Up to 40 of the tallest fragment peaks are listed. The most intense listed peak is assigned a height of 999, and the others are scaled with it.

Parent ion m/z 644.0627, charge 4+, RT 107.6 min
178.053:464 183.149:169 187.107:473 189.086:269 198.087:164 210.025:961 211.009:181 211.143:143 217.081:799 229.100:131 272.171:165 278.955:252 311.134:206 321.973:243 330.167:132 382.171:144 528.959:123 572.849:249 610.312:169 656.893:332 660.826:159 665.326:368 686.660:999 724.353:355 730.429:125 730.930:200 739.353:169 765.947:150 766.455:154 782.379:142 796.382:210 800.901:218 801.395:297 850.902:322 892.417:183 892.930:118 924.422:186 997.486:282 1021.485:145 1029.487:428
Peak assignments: 610.31 y4+, 739.35 y5+ +E, 1021.49 y8+ +N(-nh3)GK, 660.83 y10++ +WL, 782.38 y12++ +QD, 850.90 y13++ +H, 924.42 y14++ +M(ox), 1029.49 y16++ +PI, 686.66 y16+++, 724.35 y17+++ +L, 796.38 y19+++ +SE, 187.11 b2+ +SV, 892.42 y14-CH4SO++, 997.49 y16-CH4SO++, 330.17 int. SEL
Interpretation: SVSELPIM(ox)HQDWLN(-nh3)GKEFKC(cam)R, likely
Observed mass: 2572.222 Da

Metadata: Species listed for the study: Homo sapiens and Mus musculus. The protein sample was treated with trypsin for digestion. Which instrument? Q Exactive.